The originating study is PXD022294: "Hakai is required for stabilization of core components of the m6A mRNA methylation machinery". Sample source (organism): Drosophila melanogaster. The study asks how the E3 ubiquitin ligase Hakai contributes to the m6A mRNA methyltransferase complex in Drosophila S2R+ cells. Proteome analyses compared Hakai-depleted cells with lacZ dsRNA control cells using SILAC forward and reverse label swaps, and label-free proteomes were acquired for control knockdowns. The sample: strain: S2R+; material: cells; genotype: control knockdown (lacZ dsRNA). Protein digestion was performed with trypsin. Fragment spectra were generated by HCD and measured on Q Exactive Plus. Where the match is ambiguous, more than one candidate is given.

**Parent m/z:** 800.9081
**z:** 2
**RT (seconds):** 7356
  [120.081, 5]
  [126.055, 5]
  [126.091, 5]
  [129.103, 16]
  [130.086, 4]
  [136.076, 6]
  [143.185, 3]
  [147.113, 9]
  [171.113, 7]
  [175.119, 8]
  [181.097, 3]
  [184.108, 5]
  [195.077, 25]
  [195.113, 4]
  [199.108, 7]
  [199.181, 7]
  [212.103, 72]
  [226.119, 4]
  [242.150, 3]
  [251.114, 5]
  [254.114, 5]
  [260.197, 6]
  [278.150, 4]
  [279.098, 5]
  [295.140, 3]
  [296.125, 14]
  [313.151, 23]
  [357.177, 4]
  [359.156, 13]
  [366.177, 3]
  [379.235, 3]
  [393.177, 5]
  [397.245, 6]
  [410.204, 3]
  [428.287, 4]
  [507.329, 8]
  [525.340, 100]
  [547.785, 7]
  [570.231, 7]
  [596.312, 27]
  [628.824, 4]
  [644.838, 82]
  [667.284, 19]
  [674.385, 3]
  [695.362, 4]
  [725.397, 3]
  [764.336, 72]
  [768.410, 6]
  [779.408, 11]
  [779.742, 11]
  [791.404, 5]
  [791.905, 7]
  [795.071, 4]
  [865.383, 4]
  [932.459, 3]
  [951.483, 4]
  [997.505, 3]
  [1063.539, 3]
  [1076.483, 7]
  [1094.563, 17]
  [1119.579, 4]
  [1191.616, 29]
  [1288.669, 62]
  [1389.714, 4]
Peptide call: NPTPPPGWNDPPALK
Confidence: firm
Modifications: none
Formula: C74H109N19O21
Intensity explained: 72%
Bonds covered: 9 of 14
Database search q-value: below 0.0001
From protein: Protein transport protein Sec31A (Sec31, A0A0B4LEZ1)
Species: Drosophila melanogaster
Precursor neutral mass: 1599.802 Da
Fragment matches: 129.10 y1-H2O, 130.09 y1-NH3, 147.11 y1, 171.11 int PT-CO, 181.10 int PT-H2O, 184.11 a2, 195.08 b2-NH3, 195.11 int PP, 199.11 int PT, 212.10 b2, 260.20 y2, 295.14 b3-H2O, 296.13 b3-NH3, 313.15 b3, 379.24 int PPAL, 393.18 b4-NH3, 410.20 b4, 428.29 y4, 525.34 y5, 547.79 y10++, 570.23 int PGWND, 596.31 y11++, 644.84 y12++, 667.28 int PPGWND, 695.36 y13++, 791.91 p-H2O++, 997.51 y9, 1076.48 b10, 1094.56 y10, 1191.62 y11, 1288.67 y12, 1389.71 y13